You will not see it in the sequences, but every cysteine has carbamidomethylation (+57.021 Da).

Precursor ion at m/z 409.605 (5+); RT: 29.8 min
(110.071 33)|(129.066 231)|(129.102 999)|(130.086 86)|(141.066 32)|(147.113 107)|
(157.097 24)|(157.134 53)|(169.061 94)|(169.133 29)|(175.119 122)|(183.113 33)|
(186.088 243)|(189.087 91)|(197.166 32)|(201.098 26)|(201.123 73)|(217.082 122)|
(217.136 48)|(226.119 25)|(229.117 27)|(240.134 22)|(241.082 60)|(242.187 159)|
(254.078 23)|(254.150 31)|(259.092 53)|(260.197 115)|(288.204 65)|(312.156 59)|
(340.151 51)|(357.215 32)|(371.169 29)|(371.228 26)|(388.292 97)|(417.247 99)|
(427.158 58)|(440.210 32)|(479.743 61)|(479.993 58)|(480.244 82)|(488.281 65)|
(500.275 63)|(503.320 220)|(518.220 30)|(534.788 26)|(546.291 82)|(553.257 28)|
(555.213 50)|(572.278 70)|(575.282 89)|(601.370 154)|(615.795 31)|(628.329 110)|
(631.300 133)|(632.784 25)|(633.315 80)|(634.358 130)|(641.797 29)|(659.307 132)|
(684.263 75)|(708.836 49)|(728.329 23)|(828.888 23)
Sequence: GALKEEVSSHDQEMDKLK, confident, 99%
Share of listed intensity explained: 51%
Cleavages seen: 10 of 17
Organism: Homo sapiens
Observed mass: 2042.989 Da
Interpreted peaks:
110.07: immonium H
129.07: b(2)
129.10: y(1)-H2O
130.09: y(1)-NH3
147.11: y(1)
242.19: y(2)-H2O
260.20: y(2)
357.22: int(DKL)
371.23: int(LKE)
388.29: y(3)
427.16: int(SSHD)
500.28: int(LKEE)
503.32: y(4)
572.28: y(9)^2+
615.80: y(10)^2+
628.33: b(6)
634.36: y(5)
659.31: y(11)^2+
708.84: y(12)^2+
828.89: y(14)-H2O^2+

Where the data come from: The sample is from Homo sapiens. Proteins were subjected to digestion with trypsin. Frag. method: HCD.